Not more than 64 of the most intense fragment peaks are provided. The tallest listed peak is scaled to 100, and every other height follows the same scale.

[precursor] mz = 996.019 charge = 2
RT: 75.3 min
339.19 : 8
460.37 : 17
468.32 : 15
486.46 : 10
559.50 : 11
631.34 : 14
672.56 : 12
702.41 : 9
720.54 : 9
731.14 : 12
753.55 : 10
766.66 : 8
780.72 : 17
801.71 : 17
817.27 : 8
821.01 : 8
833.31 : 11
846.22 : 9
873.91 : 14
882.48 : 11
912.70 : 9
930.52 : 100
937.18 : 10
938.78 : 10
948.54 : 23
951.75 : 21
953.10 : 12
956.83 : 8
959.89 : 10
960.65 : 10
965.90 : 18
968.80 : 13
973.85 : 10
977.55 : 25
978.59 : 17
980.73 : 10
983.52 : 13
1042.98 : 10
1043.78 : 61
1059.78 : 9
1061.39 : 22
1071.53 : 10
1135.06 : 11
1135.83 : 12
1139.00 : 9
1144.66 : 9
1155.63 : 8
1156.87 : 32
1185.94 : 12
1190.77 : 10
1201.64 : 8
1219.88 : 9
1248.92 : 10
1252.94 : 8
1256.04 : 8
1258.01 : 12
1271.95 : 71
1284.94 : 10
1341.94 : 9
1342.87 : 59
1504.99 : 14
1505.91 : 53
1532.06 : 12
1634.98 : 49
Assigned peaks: y4 (460.37), y5 (559.50), y6 (672.56), y7 (801.71), y9 (1043.78), y10 (1156.87), y11 (1271.95), y12 (1342.87), y13 (1505.91), y13²⁺ (753.55), y14 (1634.98), b5 (486.46), b7 (720.54), b9 (948.54), b11 (1190.77), b4-H2O (339.19), b5-H2O (468.32), b6-H2O (631.34), b7-H2O (702.41), y8 or b9-H2O (930.52)
Interpretation: EAGVEYADLIEQ[Deamidated]LVELAK
Reliability: 99%
PTMs: deamidation on Q12
Molecular formula: C89H143N19O32
Bond coverage: 10 of 17
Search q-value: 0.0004
Observed mass: 1990.023 Da

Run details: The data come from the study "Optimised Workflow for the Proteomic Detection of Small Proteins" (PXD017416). Sample from Bacillus subtilis subsp. subtilis str. 168. Conditions of this sample: strain: 168 trp+; material: cells (intracellular proteins); extract: Lys-C digest; method: LTQ Orbitrap Elite, CID. Ion dissociation was performed by CID. The fragment scans are low resolution (about ±0.5 m/z).